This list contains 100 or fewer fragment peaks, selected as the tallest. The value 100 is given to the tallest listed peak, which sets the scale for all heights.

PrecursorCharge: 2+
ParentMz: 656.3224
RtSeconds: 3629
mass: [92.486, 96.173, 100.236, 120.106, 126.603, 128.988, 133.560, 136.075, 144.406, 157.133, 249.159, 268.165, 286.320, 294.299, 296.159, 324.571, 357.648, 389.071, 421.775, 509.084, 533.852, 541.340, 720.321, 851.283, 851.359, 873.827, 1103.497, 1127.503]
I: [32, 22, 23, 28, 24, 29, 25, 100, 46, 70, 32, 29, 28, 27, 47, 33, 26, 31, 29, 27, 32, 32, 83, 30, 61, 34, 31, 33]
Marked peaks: 720.321: y7, 851.359: y8 +M, 1127.503: y10 +YI, 157.133: a2, 136.075: imm Y
Best candidate: ALYIMGGNTESR
Match probability: 0.90
Other possibilities: none close
Molecular formula: C55H90N16O19S; Calculated mass: 1310.6289 Da; Error: +1.0 ppm; Matched intensity: 33%; Cleavages seen: 3 of 11; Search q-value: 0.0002; From protein: Inosine-uridine preferring nucleoside hydrolase-like (LOC115576895, A0A671UFI0); Position in protein: 305-316; Organism: Sparus aurata; Measured neutral mass: 1310.630 Da; Residues the ladder does not order: A1-L2, Y3-I4, G6-R12

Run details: The sample was sourced from Sparus aurata. The sample: material: liver; trial: overcrowding; time: 54 days. Proteins were subjected to digestion with trypsin. The experiment used Q Exactive as its mass spectrometer.